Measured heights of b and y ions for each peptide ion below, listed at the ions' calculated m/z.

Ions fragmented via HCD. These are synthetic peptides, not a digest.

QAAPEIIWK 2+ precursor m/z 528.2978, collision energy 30
Mz:147.113 h:200 label:y1
Mz:200.103 h:190 label:b2
Mz:271.140 h:140 label:b3
Mz:333.192 h:440 label:y2
Mz:393.231 h:1000 label:y6++
Mz:428.750 h:70 label:y7++
Mz:446.276 h:190 label:y3
Mz:559.360 h:170 label:y4
Mz:688.403 h:140 label:y5
Mz:785.456 h:660 label:y6
Mz:856.493 h:300 label:y7
Mz:909.483 h:10 label:b8
Mz:927.530 h:80 label:y8

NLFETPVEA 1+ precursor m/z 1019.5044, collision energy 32
Mz:219.098 h:180 label:y2
Mz:228.134 h:550 label:b2
Mz:318.166 h:90 label:y3
Mz:375.203 h:650 label:b3
Mz:415.219 h:1000 label:y4
Mz:504.245 h:190 label:b4
Mz:516.266 h:290 label:y5
Mz:605.293 h:140 label:b5
Mz:702.346 h:30 label:b6
Mz:801.414 h:20 label:b7

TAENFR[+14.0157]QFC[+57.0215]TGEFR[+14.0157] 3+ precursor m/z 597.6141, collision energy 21
Mz:173.092 h:290 label:b2
Mz:302.135 h:60 label:b3
Mz:312.161 h:10 label:y5++
Mz:336.203 h:40 label:y2
Mz:367.185 h:10 label:b6++
Mz:392.176 h:50 label:y6++
Mz:416.178 h:20 label:b4
Mz:431.214 h:50 label:b7++
Mz:465.246 h:10 label:y3
Mz:465.711 h:30 label:y7++
Mz:504.749 h:80 label:b8++
Mz:522.267 h:110 label:y4
Mz:563.246 h:20 label:b5
Mz:584.764 h:80 label:b9++
Mz:614.798 h:110 label:y9++
Mz:623.315 h:210 label:y5
Mz:635.288 h:30 label:b10++
Mz:688.332 h:130 label:y10++
Mz:728.320 h:20 label:b12++
Mz:733.363 h:10 label:b6
Mz:745.354 h:340 label:y11++
Mz:783.345 h:140 label:y6
Mz:801.854 h:40 label:b13++
Mz:809.875 h:1000 label:y12++
Mz:845.394 h:100 label:y13++
Mz:861.421 h:30 label:b7
Mz:930.414 h:30 label:y7
Mz:1008.490 h:20 label:b8

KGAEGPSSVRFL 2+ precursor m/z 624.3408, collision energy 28
Mz:386.203 h:333 label:b4
Mz:805.457 h:333 label:y7
Mz:862.478 h:1000 label:y8
Mz:1119.579 h:667 label:y11

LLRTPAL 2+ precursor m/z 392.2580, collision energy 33
Mz:132.102 h:640 label:y1
Mz:203.139 h:30 label:y2
Mz:227.175 h:50 label:b2
Mz:242.666 h:150 label:b4++
Mz:291.192 h:430 label:b5++
Mz:300.192 h:100 label:y3
Mz:326.711 h:50 label:b6++
Mz:383.277 h:260 label:b3
Mz:401.239 h:30 label:y4
Mz:484.324 h:700 label:b4
Mz:557.341 h:790 label:y5
Mz:581.377 h:40 label:b5
Mz:652.414 h:1000 label:b6
Mz:670.425 h:780 label:y6

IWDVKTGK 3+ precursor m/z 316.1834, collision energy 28
Mz:147.113 h:220 label:y1
Mz:204.134 h:270 label:y2
Mz:217.142 h:40 label:y4++
Mz:266.676 h:260 label:y5++
Mz:300.171 h:90 label:b2
Mz:305.182 h:1000 label:y3
Mz:324.190 h:100 label:y6++
Mz:415.198 h:100 label:b3
Mz:417.229 h:160 label:y7++
Mz:433.277 h:600 label:y4
Mz:532.345 h:390 label:y5
Mz:647.372 h:680 label:y6

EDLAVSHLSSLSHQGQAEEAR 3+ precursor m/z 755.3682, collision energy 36
Mz:175.119 h:240 label:y1
Mz:245.077 h:660 label:b2
Mz:246.156 h:390 label:y2
Mz:358.161 h:480 label:b3
Mz:429.198 h:140 label:b4
Mz:513.242 h:170 label:y9++
Mz:575.278 h:180 label:y5
Mz:700.332 h:350 label:y13++
Mz:756.874 h:210 label:y14++
Mz:760.358 h:1000 label:y7
Mz:825.403 h:130 label:y15++
Mz:868.919 h:270 label:y16++
Mz:888.417 h:550 label:y8
Mz:1025.476 h:200 label:y9
Mz:1112.508 h:320 label:y10
Mz:1399.656 h:220 label:y13
Mz:1512.740 h:220 label:y14